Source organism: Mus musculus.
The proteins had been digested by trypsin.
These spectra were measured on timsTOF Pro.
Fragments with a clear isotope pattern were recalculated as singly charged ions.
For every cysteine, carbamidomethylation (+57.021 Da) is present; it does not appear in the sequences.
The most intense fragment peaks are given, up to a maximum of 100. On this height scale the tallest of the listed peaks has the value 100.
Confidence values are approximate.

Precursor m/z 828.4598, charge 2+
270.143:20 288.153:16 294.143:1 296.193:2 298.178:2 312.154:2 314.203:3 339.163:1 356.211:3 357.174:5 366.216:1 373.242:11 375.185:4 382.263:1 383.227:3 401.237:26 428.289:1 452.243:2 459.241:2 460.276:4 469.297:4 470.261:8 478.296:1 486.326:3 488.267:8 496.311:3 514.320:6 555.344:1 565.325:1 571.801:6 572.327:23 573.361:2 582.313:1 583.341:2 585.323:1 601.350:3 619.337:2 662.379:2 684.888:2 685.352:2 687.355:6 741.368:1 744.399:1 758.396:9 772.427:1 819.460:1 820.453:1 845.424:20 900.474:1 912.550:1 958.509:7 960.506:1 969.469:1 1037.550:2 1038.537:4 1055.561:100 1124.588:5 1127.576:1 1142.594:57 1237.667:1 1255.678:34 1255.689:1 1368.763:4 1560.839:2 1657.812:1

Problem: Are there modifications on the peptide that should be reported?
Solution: No modification to report.

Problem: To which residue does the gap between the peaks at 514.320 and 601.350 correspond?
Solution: Observed 87.030, residue mass 87.032, matched to serine (S).

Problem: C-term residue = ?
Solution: Arginine, symbol R.

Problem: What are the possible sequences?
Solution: SSLILSPLSADLFHR, secure, 99%

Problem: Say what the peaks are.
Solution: y3+ (459.241), y4+ (572.327), y5+ (687.355), y6+ (758.396), y7+ (845.424), y8+ (958.509), y9+ (1055.561), y10+ (1142.594), y10++ (571.801), y11+ (1255.678), y12+ (1368.763), y12++ (684.888), b3+ (288.153), b4+ (401.237), b5+ (514.320), b6+ (601.350), y6-NH3+ (741.368), y9-H2O+ (1037.550), y9-NH3+ (1038.537), y10-H2O+ (1124.588), y11-H2O+ (1237.667), y11-H2O++ (619.337), b3-H2O+ (270.143), b4-H2O+ (383.227), b5-H2O+ (496.311), b6-H2O+ (583.341), a4+ (373.242), a5+ (486.326), a6+ (573.361), parent-H2O++ (819.460)

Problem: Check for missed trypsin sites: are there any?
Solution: None.